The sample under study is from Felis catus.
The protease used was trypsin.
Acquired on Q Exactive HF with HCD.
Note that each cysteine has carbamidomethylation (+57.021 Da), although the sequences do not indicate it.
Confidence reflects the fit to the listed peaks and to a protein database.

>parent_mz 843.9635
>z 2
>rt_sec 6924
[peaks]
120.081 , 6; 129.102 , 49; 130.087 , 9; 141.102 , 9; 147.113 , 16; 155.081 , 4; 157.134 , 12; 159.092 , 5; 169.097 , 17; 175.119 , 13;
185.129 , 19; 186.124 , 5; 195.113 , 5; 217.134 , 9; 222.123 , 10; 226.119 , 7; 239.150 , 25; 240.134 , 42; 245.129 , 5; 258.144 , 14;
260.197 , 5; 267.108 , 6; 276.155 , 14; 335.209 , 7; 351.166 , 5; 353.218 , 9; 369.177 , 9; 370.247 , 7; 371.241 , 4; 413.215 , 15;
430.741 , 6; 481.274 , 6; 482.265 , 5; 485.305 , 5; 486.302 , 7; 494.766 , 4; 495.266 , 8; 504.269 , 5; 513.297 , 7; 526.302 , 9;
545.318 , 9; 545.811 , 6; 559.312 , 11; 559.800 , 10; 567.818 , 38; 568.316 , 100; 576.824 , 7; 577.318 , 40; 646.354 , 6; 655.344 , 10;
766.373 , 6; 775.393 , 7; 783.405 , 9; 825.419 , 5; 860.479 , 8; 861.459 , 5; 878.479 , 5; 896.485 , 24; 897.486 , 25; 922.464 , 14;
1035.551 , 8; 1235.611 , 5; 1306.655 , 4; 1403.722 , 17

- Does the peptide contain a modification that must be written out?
  Modifications to report: none.

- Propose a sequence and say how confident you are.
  {"ALVPAAELFESGVIDR": "99%"}

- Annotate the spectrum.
  Imm-F at 120.081, a2 at 157.134, y1 at 175.119, b2 at 185.129, y5 at 559.312, y6 at 646.354, y7 at 775.393, y8 at 922.464, y9 at 1035.551, y11 at 1235.611, y12 at 1306.655, y13 at 1403.722

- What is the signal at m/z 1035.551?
  Assignment for m/z 1035.551: y9, i.e. the last 9 residues (LFESGVIDR), charge 1+.